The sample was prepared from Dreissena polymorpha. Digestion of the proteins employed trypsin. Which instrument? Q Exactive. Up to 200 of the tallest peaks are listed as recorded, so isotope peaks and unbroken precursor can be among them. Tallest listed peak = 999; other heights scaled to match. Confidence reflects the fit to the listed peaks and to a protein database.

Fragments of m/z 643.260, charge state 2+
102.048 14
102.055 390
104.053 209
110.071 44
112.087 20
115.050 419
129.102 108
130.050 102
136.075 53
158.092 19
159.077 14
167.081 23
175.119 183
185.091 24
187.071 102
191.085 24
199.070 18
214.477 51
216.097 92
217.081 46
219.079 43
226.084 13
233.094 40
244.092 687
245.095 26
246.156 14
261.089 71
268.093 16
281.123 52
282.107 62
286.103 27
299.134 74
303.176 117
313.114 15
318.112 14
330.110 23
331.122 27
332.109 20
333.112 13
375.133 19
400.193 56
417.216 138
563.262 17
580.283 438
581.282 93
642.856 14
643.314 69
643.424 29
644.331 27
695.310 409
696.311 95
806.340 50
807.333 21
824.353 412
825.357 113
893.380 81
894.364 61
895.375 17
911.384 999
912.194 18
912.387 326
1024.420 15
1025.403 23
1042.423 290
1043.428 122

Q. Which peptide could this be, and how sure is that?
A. GGEMSEDYNGAR [0.99]

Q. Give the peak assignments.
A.
175.119	y1 +R
246.156	y2 +A
303.176	y3 +G
417.216	y4 +N
580.283	y5 +Y
695.310	y6 +D
824.353	y7 +E
911.384	y8 +S
1042.423	y9 +M
115.050	b2 +GG
244.092	b3 +E
375.133	b4 +M
158.092	y1-NH3
400.193	y4-NH3
563.262	y5-NH3
806.340	y7-H2O
807.333	y7-NH3
893.380	y8-H2O
894.364	y8-NH3
1024.420	y9-H2O
1025.403	y9-NH3
226.084	b3-H2O
216.097	a3
159.077	int(GE-CO)
187.071	int(GE)
191.085	int(MS-CO)
199.070	int(SE-H2O)
217.081	int(SE)
219.079	int(MS)
233.094	int(EM-CO)
261.089	int(EM)
318.112	int(GEM)
332.109	int(SED)
102.055	immonium E
104.053	immonium M
112.087	immonium R-NH3
136.075	immonium Y
245.095	b3 isotope
581.282	y5 isotope
696.311	y6 isotope
825.357	y7 isotope
895.375	y8-NH3 isotope
912.387	y8 isotope
1043.428	y9 isotope